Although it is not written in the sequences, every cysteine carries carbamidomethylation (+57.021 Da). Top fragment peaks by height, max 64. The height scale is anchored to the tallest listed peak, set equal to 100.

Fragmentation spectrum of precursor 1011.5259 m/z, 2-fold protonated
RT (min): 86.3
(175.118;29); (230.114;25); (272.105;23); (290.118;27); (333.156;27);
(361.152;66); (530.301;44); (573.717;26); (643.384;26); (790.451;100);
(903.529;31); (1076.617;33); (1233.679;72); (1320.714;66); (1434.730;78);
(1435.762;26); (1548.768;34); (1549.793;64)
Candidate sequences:
* MTGALNNSGTTAIFINQLR (confident)
Intensity explained: 67%
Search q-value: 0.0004
Annotation: 175.12 = y1 | 530.30 = y4 | 643.38 = y5 | 790.45 = y6 | 903.53 = y7 | 1233.68 = y11 | 1320.71 = y12 | 290.12 = b3 | 361.15 = b4 | 272.11 = b3-H2O | 333.16 = a4 | 230.11 = internal TGA

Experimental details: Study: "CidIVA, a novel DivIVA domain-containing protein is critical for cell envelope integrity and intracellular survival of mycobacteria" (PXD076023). Proteolysis: trypsin. Spectra from orbitrap, fragmentation method HCD.